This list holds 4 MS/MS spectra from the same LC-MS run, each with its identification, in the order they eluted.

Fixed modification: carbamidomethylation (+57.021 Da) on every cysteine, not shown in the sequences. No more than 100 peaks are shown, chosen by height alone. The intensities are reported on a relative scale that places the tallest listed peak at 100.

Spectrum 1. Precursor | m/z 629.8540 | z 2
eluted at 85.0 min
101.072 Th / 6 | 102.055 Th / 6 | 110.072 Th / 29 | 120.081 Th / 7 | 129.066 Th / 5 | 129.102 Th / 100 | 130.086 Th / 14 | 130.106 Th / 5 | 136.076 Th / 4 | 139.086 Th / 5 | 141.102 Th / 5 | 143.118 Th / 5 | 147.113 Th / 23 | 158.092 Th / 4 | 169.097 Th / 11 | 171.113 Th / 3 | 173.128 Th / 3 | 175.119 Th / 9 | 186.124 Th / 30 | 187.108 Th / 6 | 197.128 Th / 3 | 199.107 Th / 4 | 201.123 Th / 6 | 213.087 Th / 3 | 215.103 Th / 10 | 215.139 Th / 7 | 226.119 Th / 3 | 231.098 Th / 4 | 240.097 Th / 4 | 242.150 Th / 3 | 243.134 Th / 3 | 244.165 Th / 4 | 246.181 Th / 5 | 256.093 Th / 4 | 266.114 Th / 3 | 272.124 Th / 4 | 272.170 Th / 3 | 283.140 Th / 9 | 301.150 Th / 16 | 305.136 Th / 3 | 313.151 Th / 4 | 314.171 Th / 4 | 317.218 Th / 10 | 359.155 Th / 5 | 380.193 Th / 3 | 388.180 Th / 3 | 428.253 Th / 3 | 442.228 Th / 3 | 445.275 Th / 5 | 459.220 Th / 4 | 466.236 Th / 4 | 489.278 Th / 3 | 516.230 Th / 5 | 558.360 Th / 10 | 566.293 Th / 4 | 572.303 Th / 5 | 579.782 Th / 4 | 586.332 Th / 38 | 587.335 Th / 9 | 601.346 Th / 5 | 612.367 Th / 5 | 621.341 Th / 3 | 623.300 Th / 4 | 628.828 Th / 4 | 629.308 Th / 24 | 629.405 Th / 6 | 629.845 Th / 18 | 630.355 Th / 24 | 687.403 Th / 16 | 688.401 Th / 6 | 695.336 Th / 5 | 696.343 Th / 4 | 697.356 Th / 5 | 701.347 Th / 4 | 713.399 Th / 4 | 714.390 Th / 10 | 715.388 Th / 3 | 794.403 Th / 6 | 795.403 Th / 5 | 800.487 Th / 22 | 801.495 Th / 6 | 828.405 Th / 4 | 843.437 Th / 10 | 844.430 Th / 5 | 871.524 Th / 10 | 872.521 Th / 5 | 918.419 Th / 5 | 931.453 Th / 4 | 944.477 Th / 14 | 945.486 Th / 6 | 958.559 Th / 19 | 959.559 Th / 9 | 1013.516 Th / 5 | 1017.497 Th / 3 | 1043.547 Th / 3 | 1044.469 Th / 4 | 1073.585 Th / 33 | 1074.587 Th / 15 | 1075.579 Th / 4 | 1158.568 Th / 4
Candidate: GKDSAIELQAVK [secure]
Mods: none
Molecular formula: C54H95N15O19
Neutral mass: 1257.693 Da
Peak identities:
101.072  imm(Q)
102.055  imm(E)
129.102  y1-H2O
130.086  y1-NH3
130.106  y1-H2O isotope
147.113  y1
169.097  b2-NH3
186.124  b2
246.181  y2
283.140  b3-H2O
301.150  b3
314.171  internal AIE
317.218  y3
388.180  b4
428.253  y4-NH3
442.228  internal ELQA
445.275  y4
459.220  b5
558.360  y5
572.303  b6
601.346  y11 2+
621.341  precursor-NH3 2+
687.403  y6
688.401  y6 isotope
701.347  b7
800.487  y7
801.495  y7 isotope
871.524  y8
872.521  y8 isotope
958.559  y9
959.559  y9 isotope
1013.516  b10
1073.585  y10
1074.587  y10 isotope

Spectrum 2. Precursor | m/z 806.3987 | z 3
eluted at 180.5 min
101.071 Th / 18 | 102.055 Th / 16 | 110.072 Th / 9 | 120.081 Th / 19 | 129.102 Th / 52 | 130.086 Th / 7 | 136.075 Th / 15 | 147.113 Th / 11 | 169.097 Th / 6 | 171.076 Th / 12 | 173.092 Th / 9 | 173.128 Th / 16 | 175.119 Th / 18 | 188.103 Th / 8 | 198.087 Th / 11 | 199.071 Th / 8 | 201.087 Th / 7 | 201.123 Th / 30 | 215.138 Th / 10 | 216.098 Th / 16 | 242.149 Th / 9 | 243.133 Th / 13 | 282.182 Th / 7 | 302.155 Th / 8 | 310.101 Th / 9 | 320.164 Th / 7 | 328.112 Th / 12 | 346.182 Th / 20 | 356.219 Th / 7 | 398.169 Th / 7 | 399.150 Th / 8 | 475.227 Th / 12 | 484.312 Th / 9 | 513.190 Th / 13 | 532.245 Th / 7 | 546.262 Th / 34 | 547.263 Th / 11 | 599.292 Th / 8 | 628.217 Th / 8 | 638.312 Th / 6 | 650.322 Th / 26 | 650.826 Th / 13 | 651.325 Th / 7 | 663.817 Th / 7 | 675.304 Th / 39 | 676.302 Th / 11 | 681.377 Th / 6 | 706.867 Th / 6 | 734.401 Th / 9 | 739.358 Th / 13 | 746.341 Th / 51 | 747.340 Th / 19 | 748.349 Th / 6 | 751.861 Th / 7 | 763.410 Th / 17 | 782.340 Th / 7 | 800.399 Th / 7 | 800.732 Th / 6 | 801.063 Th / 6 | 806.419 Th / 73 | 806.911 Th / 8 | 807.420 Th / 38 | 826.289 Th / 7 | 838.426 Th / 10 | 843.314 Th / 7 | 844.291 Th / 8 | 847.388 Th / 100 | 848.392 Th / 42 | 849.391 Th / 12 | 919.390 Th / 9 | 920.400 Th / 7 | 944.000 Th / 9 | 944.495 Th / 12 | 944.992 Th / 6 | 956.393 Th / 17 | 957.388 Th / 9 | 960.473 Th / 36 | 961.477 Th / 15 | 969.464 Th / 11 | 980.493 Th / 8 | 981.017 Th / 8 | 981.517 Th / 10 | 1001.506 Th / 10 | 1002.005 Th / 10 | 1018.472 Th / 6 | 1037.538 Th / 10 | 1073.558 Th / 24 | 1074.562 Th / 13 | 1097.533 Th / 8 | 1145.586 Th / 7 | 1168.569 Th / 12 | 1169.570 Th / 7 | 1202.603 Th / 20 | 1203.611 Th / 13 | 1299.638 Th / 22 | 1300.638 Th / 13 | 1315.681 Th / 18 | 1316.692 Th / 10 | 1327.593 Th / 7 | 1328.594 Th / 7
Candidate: QSEADN[+0.9840]NTLKLELITAEAEGNR [probable] / QSEADNN[+0.9840]TLKLELITAEAEGNR [outside chance]
Mods: deamidation on N6
Molecular formula: C99H165N29O41
Neutral mass: 2416.174 Da
Peak identities for the first candidate:
101.071  a1
102.055  imm(E)
173.092  internal TA
175.119  y1
188.103  a2
198.087  b2-H2O
199.071  b2-NH3
201.087  internal EA
215.138  internal TL
216.098  b2
243.133  internal LE
328.112  b3-NH3
346.182  y3
356.219  internal LEL
398.169  b4-H2O
399.150  b4-NH3
475.227  y4
484.312  internal LKLE
513.190  b5-H2O
546.262  y5
547.263  y5 isotope
599.292  b11-H2O 2+
628.217  b6-H2O
663.817  b12-H2O 2+
675.304  y6
676.302  y6 isotope
746.341  y7
747.340  y7 isotope
748.349  y7 2nd isotope
800.399  precursor-H2O 3+
800.732  precursor-H2O 3+ isotope
801.063  precursor-H2O 3+ 2nd isotope
843.314  b8-H2O
844.291  b8-NH3
847.388  y8
848.392  y8 isotope
849.391  y8 2nd isotope
944.000  y17 2+
944.495  y17 2+ isotope
944.992  y17 2+ 2nd isotope
956.393  b9-H2O
957.388  b9-H2O isotope
960.473  y9
961.477  y9 isotope
1001.506  y18 2+
1002.005  y18 2+ isotope
1073.558  y10
1074.562  y10 isotope
1202.603  y11
1203.611  y11 isotope
1315.681  y12
1316.692  y12 isotope
1327.593  b12-NH3
1328.594  b12-NH3 isotope

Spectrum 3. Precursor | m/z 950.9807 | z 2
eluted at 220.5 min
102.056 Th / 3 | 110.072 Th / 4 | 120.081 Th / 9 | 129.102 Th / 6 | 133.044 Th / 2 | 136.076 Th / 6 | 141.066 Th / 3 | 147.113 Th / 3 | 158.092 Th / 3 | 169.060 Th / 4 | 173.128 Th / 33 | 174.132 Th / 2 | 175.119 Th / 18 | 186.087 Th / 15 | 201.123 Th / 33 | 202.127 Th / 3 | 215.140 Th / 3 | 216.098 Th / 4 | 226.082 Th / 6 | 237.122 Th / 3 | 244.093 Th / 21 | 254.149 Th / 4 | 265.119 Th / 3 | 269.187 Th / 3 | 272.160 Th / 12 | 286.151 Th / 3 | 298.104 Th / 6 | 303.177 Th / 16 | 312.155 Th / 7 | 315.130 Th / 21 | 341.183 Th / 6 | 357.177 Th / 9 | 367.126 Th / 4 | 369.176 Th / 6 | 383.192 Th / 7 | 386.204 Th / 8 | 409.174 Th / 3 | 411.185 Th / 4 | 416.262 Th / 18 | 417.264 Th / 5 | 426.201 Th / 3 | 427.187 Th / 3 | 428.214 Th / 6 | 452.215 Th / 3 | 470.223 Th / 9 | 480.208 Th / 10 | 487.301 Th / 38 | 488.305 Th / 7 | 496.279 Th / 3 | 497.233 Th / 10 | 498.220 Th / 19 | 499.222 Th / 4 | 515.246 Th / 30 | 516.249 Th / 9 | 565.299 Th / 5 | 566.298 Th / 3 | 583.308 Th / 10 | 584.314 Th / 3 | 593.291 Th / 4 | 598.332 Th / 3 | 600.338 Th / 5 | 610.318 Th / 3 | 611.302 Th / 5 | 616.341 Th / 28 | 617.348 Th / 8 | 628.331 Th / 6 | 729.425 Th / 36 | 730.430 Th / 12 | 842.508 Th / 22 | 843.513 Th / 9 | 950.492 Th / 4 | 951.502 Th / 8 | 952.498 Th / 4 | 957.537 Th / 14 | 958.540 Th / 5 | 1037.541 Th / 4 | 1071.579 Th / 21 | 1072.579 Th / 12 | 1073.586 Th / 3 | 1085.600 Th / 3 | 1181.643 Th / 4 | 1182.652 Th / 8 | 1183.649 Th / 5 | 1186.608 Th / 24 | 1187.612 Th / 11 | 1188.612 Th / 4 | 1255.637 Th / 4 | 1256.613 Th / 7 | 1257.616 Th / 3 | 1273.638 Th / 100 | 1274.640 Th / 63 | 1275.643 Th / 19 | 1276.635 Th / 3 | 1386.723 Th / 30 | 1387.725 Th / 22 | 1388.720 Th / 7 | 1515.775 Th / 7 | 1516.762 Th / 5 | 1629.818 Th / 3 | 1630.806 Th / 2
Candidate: SLANEISDNDILEALQR [secure]
Mods: none
Molecular formula: C79H133N23O31
Neutral mass: 1899.947 Da
Peak identities:
102.056  imm(E)
158.092  y1-NH3
173.128  a2
174.132  a2 isotope
175.119  y1
186.087  internal AN
201.123  b2
202.127  b2 isotope
216.098  internal NE-CO
226.082  internal NE-H2O
244.093  internal NE
254.149  b3-H2O
272.160  b3
286.151  y2-NH3
303.177  y2
315.130  internal ANE
357.177  internal NEI
369.176  b4-NH3
386.204  b4
416.262  y3
417.264  y3 isotope
428.214  internal LANE
487.301  y4
488.305  y4 isotope
497.233  b5-H2O
498.220  b5-NH3
499.222  b5-NH3 isotope
515.246  b5
516.249  b5 isotope
598.332  y5-H2O
600.338  a6
610.318  b6-H2O
611.302  b6-NH3
616.341  y5
617.348  y5 isotope
628.331  b6
729.425  y6
730.430  y6 isotope
842.508  y7
843.513  y7 isotope
957.537  y8
958.540  y8 isotope
1071.579  y9
1072.579  y9 isotope
1073.586  y9 2nd isotope
1186.608  y10
1187.612  y10 isotope
1188.612  y10 2nd isotope
1255.637  y11-H2O
1256.613  y11-NH3
1257.616  y11-NH3 isotope
1273.638  y11
1274.640  y11 isotope
1275.643  y11 2nd isotope
1386.723  y12
1387.725  y12 isotope
1388.720  y12 2nd isotope
1515.775  y13
1629.818  y14

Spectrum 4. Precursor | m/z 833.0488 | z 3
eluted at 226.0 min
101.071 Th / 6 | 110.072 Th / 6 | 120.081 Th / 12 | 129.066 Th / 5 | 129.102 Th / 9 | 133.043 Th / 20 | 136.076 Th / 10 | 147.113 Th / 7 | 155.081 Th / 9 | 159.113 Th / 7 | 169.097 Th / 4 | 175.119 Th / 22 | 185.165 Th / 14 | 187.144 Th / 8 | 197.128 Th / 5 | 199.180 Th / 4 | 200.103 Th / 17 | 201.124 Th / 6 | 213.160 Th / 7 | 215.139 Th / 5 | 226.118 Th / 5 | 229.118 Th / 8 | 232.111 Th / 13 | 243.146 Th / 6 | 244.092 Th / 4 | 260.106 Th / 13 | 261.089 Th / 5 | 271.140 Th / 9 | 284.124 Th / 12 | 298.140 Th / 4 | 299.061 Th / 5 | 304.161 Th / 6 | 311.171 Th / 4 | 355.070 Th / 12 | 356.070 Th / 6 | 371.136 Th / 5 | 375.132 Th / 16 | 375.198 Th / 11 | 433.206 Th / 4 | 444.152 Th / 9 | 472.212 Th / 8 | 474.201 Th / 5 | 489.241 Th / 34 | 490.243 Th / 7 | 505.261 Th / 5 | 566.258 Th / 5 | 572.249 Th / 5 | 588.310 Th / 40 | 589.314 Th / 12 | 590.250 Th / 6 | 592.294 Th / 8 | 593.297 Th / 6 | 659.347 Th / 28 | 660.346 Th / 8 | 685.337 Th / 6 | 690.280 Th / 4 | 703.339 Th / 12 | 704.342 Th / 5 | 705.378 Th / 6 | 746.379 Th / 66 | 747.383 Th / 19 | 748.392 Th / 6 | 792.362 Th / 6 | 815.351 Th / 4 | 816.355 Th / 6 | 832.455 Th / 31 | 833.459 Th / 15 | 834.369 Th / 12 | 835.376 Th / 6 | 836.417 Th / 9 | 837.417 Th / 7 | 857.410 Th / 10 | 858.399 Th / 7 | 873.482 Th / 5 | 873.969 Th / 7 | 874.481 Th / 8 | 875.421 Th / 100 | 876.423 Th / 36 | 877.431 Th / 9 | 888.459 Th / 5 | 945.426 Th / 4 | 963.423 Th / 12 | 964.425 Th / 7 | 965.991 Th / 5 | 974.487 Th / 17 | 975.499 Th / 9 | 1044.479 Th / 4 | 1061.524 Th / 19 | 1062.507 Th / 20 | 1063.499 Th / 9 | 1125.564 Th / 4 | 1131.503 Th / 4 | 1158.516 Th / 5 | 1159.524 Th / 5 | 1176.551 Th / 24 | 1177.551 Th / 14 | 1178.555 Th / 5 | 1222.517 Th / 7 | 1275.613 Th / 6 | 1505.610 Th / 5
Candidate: AGAAN[+0.9840]GFLMEVCVDSVESAVNAER [secure]
Mods: deamidation on N5
Molecular formula: C103H165N29O39S2
Neutral mass: 2496.125 Da
Peak identities:
101.071  a2
120.081  imm(F)
129.066  b2
133.043  imm(C(cam))
175.119  y1
200.103  b3
201.124  internal EV-CO
229.118  internal EV
232.111  internal VC-CO
243.146  a4
244.092  internal AN[+0.9840]G
260.106  internal VC
261.089  internal ME
271.140  b4
304.161  y2
375.132  internal CVD
375.198  y3
433.206  internal N[+0.9840]GFL
472.212  y4-NH3
474.201  internal VCVD
489.241  y4
490.243  y4 isotope
572.249  b7-H2O
588.310  y5
589.314  y5 isotope
590.250  b7
659.347  y6
660.346  y6 isotope
685.337  b8-H2O
703.339  b8
704.342  b8 isotope
746.379  y7
747.383  y7 isotope
748.392  y7 2nd isotope
857.410  y8-H2O
858.399  y8-NH3
875.421  y8
876.423  y8 isotope
877.431  y8 2nd isotope
963.423  b10
964.425  b10 isotope
974.487  y9
975.499  y9 isotope
1044.479  b11-H2O
1061.524  y10
1176.551  y11
1177.551  y11 isotope
1178.555  y11 2nd isotope
1222.517  b12
1275.613  y12

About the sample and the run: The sample under study is from Homo sapiens. The sample: material: ejaculated spermatozoa. Digestion was done with trypsin. Fragmentation | HCD.